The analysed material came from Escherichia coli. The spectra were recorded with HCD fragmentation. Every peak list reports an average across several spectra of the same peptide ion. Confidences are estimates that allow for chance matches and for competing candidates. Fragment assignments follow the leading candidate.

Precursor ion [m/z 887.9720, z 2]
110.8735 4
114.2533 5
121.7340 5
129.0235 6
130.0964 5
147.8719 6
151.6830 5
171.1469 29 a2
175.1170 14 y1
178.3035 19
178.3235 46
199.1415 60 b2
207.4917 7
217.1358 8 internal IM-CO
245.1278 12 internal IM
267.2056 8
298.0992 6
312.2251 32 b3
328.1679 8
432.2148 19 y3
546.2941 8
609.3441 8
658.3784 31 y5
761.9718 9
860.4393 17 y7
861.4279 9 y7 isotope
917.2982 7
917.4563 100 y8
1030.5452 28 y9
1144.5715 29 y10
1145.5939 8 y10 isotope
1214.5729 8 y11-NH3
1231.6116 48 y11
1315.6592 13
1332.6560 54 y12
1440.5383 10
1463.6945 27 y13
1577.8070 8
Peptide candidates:
- VVIMTSNLGSDLIQER: firm, 99%
Mods: none
Elemental formula: C75H131N21O26S
Theoretical neutral mass: 1773.9295 Da
Residues the ladder does not order: S10-D11, Q14-E15